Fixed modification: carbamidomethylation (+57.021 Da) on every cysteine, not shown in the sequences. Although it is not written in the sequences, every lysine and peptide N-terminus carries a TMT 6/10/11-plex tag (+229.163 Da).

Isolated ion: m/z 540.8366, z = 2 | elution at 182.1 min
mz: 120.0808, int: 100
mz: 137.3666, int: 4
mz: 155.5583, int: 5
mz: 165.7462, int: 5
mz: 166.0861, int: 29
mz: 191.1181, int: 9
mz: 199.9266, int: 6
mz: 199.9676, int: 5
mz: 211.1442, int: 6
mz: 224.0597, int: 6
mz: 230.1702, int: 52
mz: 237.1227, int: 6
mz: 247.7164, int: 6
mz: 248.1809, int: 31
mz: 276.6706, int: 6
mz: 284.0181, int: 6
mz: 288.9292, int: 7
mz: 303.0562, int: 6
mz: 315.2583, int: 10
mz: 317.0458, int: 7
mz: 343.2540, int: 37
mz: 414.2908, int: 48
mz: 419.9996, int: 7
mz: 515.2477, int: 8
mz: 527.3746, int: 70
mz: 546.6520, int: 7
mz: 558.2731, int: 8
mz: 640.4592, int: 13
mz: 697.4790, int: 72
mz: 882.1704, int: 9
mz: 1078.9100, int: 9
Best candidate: IAILGFAF
Certainty: 99%
Runners-up: none in contention
Chemical formula: C52[13C]4H86N9[15N]O11; Cleavages seen: 7 of 7; Species: Homo sapiens; Precursor neutral mass: 1079.659 Da; Order taken from the database: none
Peak assignments: immonium F at 120.0808, b5 at 697.4790, b3 at 527.3746, tag ion at 230.1702, b2 at 414.2908, b1 at 343.2540, y1 at 166.0861, b4 at 640.4592, a1 at 315.2583, y2 at 237.1227

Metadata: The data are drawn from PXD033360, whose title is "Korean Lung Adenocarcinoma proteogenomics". Sample organism: Homo sapiens. Conditions of this sample: material: lung tissue; clinical group: never-smoker lung adenocarcinoma without EGFR or ALK alteration; extract: tryptic peptides, high-pH reversed-phase fraction, global proteome; fraction: 12. The proteins underwent trypsin digestion. Instrument: Q Exactive, HCD.